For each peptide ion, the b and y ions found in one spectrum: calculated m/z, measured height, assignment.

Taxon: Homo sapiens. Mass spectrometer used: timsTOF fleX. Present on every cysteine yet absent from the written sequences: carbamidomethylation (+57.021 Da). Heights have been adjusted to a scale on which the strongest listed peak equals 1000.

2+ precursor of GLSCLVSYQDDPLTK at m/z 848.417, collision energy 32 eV
630.3279(1000) b6+
979.4731(580) y8+
688.3512(530) y6+
1066.5051(450) y9+
880.4233(370) b8+
816.4098(90) y7+

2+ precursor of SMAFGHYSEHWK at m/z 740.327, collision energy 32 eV
631.2657(1000) b6+
1043.4694(812) y8+
686.3256(737) y5+
1261.5748(725) y10+
986.4479(675) y7+
1190.5377(625) y9+
333.1921(488) y2+
849.3890(475) y6+
1333.5419(363) b11+
1147.4625(262) b10+

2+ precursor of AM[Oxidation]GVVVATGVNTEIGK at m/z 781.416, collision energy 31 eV
989.5262(1000) y10+
474.2381(971) b5+
1245.6144(932) b13+
1088.5946(699) y11+
573.3065(631) b6+
1187.6631(592) y12+
745.3913(553) b8+
547.3086(534) y5+
644.3436(515) b7+
918.4891(515) y9+
802.4128(437) b9+
1015.5241(437) b11+
317.2183(417) y3+
901.4811(398) b10+
1358.6985(398) b14+
375.1697(311) b4+
817.4414(233) y8+

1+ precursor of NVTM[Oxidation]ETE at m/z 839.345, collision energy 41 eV
315.1663(1000) b3+
692.2920(962) b6+
591.2443(745) b5+
462.2017(594) b4+
626.2338(585) y5+
525.1861(481) y4+
725.3022(368) y6+

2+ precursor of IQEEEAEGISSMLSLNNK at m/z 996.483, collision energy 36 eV
629.2777(1000) b5+
575.3148(869) y5+
688.3988(623) y6+
993.5034(541) y9+
999.4630(394) b9+
1163.6089(312) y11+

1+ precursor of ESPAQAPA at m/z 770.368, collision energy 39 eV
584.2675(1000) b6+
554.2933(416) y6+
513.2303(362) b5+
385.1718(236) b4+
386.2034(177) y4+
641.3253(142) y7+
681.3203(131) b7+
314.1347(80) b3+

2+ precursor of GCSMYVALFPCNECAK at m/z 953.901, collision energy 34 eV
878.3495(1000) y7+
698.2637(701) b6+
882.3848(667) b8+
1029.4532(525) b9+
1025.4180(480) y8+
599.1953(446) b5+
769.3008(356) b7+
436.1319(345) b4+
378.1806(299) y3+
1308.6075(136) y11+
1138.5020(119) y9+
1471.6708(119) y12+
1209.5391(113) y10+

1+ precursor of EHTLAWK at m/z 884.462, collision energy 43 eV
618.3610(1000) y5+
738.3569(946) b6+
552.2776(891) b5+
368.1565(837) b3+
517.3133(750) y4+
404.2292(609) y3+

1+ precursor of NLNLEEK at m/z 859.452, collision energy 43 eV
518.2820(1000) y4+
342.1772(899) b3+
584.3038(745) b5+
632.3250(631) y5+
713.3464(543) b6+
405.1980(470) y3+
455.2613(470) b4+
276.1554(349) y2+
228.1343(295) b2+
745.4091(154) y6+

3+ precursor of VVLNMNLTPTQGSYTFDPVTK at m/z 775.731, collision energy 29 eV
557.7744(1000) y10++
444.2816(873) y4+
559.3086(873) y5+
970.4880(839) y8+
312.2282(793) b3+
529.2637(782) y9++
426.2711(690) b4+
885.4863(655) b8+
671.3545(632) b6+
1114.5415(552) y10+
706.3770(506) y6+
1057.5200(483) y9+
771.3777(460) y14++
807.4247(437) y7+
1083.5867(425) b10+
784.4386(356) b7+
1211.6453(103) b11+

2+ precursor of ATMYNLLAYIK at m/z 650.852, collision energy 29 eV
494.2973(1000) y4+
304.1326(956) b3+
1128.6122(794) y9+
607.3813(786) y5+
720.4655(607) y6+
878.4440(598) b8+
1041.5073(589) b9+
423.2602(571) y3+
997.5717(527) y8+
694.3229(455) b6+
1154.5914(438) b10+
807.4069(428) b7+
834.5084(357) y7+
581.2388(339) b5+